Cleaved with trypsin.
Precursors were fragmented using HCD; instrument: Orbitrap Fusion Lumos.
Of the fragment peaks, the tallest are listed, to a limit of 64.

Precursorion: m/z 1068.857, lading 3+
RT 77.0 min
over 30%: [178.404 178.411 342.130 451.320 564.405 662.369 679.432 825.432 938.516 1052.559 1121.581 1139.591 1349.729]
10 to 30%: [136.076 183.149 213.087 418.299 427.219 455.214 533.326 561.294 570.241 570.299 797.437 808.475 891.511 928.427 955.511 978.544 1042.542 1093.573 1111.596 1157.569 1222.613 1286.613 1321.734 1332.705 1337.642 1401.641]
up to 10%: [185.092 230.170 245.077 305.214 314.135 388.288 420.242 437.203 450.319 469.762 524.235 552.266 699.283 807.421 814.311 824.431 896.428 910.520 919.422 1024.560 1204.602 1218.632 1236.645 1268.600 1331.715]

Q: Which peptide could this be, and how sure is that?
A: [+304.2071]-LDEYLNSPLPDEIDEN[+0.9840]SM[+15.9949]EDIK[+304.2071]
Est. probability: 99%
Could also be: none in contention

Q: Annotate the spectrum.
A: 451.320 [y1] | 564.405 [y2] | 679.432 [y3] | 808.475 [y4] | 955.511 [y5] | 1042.542 [y6] | 1157.569 [y7] | 1286.613 [y8] | 1401.641 [y9] | 928.427 [y13²⁺] | 418.299 [b1] | 533.326 [b2] | 662.369 [b3] | 825.432 [b4] | 938.516 [b5] | 1052.559 [b6] | 1139.591 [b7] | 1236.645 [b8] | 1349.729 [b9] | 891.511 [y5-CH4SO] | 978.544 [y6-CH4SO] | 1093.573 [y7-CH4SO] | 1222.613 [y8-CH4SO] | 1268.600 [y8-H2O] | 1337.642 [y9-CH4SO] | 896.428 [y13-CH4SO²⁺] | 919.422 [y13-H2O²⁺] | 807.421 [b4-H2O] | 1121.581 [b7-H2O] | 1218.632 [b8-H2O] | 1331.715 [b9-H2O] | 1332.705 [b9-NH3] | 797.437 [a4] | 910.520 [a5] | 1024.560 [a6] | 1111.596 [a7] | 1321.734 [a9] | 185.092 [int(SP)] | 213.087 [int(PD)] | 245.077 [int(DE)] | 342.130 [int(PDE)] | 455.214 [int(LPDE)] | 552.266 [int(PLPDE)] | 570.241 [int(PDEID)] | 699.283 [int(PDEIDE)] | 136.076 [Imm-Y] | 305.214 [tag ion]

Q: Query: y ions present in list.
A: y1, y2, y3, y4, y5, y6, y7, y8, y9 and y13.

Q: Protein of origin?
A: Chloride intracellular channel protein 4 (CLIC4, Q9Y696), residues 151 to 172.

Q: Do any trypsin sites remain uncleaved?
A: None.

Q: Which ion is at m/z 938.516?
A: The signal at m/z 938.516 corresponds to b5, namely the first 5 residues (LDEYL), charge 1+.